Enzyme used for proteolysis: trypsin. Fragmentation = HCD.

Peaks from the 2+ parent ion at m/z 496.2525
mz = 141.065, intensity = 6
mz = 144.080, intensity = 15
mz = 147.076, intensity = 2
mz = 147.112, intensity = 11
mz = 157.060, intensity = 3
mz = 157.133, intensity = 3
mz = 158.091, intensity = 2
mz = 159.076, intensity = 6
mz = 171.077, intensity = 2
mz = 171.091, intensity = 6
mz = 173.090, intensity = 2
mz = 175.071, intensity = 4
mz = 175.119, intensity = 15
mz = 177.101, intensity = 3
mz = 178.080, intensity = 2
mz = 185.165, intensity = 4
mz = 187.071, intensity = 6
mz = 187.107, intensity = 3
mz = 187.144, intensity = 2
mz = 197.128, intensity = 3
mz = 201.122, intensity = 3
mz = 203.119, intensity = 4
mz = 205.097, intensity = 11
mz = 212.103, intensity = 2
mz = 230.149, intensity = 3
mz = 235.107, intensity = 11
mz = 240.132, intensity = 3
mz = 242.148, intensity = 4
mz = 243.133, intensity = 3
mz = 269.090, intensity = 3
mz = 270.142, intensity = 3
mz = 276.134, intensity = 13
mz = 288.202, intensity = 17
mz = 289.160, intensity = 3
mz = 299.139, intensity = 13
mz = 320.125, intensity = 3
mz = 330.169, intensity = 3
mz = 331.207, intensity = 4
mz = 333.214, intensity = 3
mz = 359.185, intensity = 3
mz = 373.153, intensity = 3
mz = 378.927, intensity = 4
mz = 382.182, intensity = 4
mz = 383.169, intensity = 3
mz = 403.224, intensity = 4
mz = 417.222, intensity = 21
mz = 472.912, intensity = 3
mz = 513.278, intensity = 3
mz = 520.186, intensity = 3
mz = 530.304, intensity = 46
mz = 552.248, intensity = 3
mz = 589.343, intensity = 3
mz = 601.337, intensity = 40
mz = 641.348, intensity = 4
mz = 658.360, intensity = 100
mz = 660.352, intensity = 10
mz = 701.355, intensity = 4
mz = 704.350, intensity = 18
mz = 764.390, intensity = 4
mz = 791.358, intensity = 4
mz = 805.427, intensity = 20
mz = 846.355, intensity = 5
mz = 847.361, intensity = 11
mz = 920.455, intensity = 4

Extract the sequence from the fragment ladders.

From precursor m/z 496.2525 and charge 2+, the neutral mass comes to 990.490 Da.

y series, reading in from the C-terminus, initial value water plus a proton (19.018):
y1 175.119: +156.101 = R
y2 289.160: +114.041 = N
y3 417.222: +128.062 = Q
y4 530.304: +113.082 = L/I
y5 601.337: +71.033 = A
y6 658.360: +57.023 = G
y7 805.427: +147.067 = F
y8 920.455: +115.028 = D
Last y ion to MH+: 71.04 = A

The spectrum is assigned to ADFGAIQNR, calculated mass 990.488 Da. The masses do not tell L from I, so that choice is not read from the ladders.

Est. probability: 99%
Annotated peaks: {"y_1-NH3": 158.091, "a_2": 159.076, "y_1": 175.119, "internal-FG-CO": 177.101, "b_2": 187.071, "internal-FG": 205.097, "internal-IQ": 242.148, "internal-FGA": 276.134, "y_2": 289.160, "internal-DFG": 320.125, "b_4-H2O": 373.153, "y_3": 417.222, "y_4-NH3": 513.278, "y_4": 530.304, "y_5": 601.337, "y_6": 658.360, "y_7": 805.427, "y_8": 920.455}